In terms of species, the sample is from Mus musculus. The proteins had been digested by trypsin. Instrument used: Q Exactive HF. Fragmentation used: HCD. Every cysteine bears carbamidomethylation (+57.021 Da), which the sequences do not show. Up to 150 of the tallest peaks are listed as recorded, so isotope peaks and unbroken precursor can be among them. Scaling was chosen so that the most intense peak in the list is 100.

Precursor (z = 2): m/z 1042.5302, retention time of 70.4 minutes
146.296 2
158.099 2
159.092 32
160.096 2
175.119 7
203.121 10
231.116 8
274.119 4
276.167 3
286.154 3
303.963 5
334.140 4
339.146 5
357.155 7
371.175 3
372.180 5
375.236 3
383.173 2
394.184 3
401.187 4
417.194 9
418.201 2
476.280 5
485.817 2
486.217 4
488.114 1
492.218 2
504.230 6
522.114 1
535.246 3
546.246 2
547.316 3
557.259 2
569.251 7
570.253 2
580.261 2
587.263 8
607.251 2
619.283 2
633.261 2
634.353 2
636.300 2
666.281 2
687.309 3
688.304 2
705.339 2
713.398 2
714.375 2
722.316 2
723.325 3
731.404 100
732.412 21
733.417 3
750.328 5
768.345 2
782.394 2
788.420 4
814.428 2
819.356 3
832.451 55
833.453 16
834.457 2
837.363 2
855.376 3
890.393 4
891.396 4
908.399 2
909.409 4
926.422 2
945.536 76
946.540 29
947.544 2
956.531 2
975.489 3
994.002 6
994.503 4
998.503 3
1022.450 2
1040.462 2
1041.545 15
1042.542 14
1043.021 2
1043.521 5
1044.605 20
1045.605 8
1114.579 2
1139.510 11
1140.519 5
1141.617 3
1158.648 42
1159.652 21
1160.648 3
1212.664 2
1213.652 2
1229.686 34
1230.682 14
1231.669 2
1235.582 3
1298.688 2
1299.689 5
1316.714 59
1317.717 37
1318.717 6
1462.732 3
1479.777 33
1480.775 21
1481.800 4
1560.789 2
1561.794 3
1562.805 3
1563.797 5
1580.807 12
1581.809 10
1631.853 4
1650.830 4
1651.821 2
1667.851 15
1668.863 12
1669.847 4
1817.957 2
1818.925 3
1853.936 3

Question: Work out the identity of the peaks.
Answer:
159.092 Imm-W
160.096 Imm-W isotope
175.119 y1
203.121 a2
231.116 b2
274.119 WS internal
276.167 y2
286.154 VW internal
375.236 y3
417.194 b3
418.201 b3 isotope
476.280 y4
486.217 b4-H2O
504.230 b4
547.316 y5
587.263 b5-H2O
634.353 y6
713.398 y7-H2O
714.375 y7-NH3
731.404 y7
732.412 y7 isotope
733.417 y7 2nd isotope
750.328 b6-H2O
768.345 b6
782.394 y15-NH3^2+
832.451 y8
833.453 y8 isotope
834.457 y8 2nd isotope
837.363 b7-H2O
855.376 b7
908.399 b8-H2O
926.422 b8
945.536 y9
946.540 y9 isotope
947.544 y9 2nd isotope
1022.450 b9-H2O
1040.462 b9
1044.605 y10
1045.605 y10 isotope
1139.510 b10
1140.519 b10 isotope
1141.617 y11-NH3
1158.648 y11
1159.652 y11 isotope
1160.648 y11 2nd isotope
1212.664 y12-NH3
1229.686 y12
1230.682 y12 isotope
1235.582 b11-NH3
1298.688 y13-H2O
1299.689 y13-NH3
1316.714 y13
1317.717 y13 isotope
1318.717 y13 2nd isotope
1462.732 y14-NH3
1479.777 y14
1480.775 y14 isotope
1562.805 y15-H2O
1563.797 y15-NH3
1580.807 y15
1581.809 y15 isotope
1650.830 y16-NH3
1651.821 y16-NH3 isotope
1667.851 y16
1668.863 y16 isotope
1853.936 y17

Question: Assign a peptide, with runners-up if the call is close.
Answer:
1) MVWSTYSANVLTPSATVTR: near certain, 99%

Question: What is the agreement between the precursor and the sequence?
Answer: m/z calculated: 1042.5277. Resulting error: +2.4 ppm.

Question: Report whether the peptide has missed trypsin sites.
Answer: Missed sites: 0.

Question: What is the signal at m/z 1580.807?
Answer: The peak at m/z 1580.807 comes from y15, that is, the last 15 residues (TYSANVLTPSATVTR), charge 1+.

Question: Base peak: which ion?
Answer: m/z 731.404 = y7; the last 7 residues (PSATVTR), charge 1+.